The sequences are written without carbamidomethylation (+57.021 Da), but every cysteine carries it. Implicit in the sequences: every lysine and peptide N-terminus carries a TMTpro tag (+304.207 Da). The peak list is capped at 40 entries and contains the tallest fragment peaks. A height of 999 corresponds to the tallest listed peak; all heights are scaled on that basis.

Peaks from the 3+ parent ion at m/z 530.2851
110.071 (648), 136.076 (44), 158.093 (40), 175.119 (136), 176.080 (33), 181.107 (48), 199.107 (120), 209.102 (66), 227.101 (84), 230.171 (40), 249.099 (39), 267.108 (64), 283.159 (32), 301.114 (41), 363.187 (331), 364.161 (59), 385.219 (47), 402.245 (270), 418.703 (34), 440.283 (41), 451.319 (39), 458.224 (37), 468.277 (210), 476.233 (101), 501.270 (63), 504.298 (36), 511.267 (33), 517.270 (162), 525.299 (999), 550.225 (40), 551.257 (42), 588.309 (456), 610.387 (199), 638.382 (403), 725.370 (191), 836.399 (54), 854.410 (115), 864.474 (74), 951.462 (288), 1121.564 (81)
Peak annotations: 175.119 -> y1, 402.245 -> y3, 517.270 -> y4, 588.309 -> y5, 725.370 -> y6, 363.187 -> y6++, 854.410 -> y7, 951.462 -> y8, 476.233 -> y8++, 1121.564 -> y10, 468.277 -> b1, 525.299 -> b2, 638.382 -> b3, 864.474 -> b5, 501.270 -> b6++, 158.093 -> y1-NH3, 385.219 -> y3-NH3, 836.399 -> y7-H2O, 418.703 -> y7-H2O++, 440.283 -> a1, 610.387 -> a3, 181.107 -> internal HA-CO, 199.107 -> internal PE-CO, 209.102 -> internal HA, 227.101 -> internal PE, 249.099 -> internal EH-H2O, 267.108 -> internal EH, 301.114 -> internal ADN, 364.161 -> internal PEH, 550.225 -> internal PEHAD, 110.071 -> H immonium, 136.076 -> Y immonium
Rank 1: YGIPEHADNLR (almost certain, 99%)
Mods: only the fixed ones | Formula: C64[13C]7H110N18[15N]2O21 | Theoretical neutral mass: 1587.8330 Da | Precursor error: +0.3 ppm | Backbone bonds with an ion: 9 of 10 | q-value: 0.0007 | Taxon: Homo sapiens | Measured neutral mass: 1587.833 Da | Specificity: one end was not made by the enzyme

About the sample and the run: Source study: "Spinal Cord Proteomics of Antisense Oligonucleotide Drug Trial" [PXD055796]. Sample species: Homo sapiens. Conditions of this sample: run type: fraction series; material: spinal cord tissue; extract: high-pH reversed-phase peptide fraction; fraction: 58. Digestion of the proteins employed trypsin. Instrument = Orbitrap Astral; fragmentation = HCD.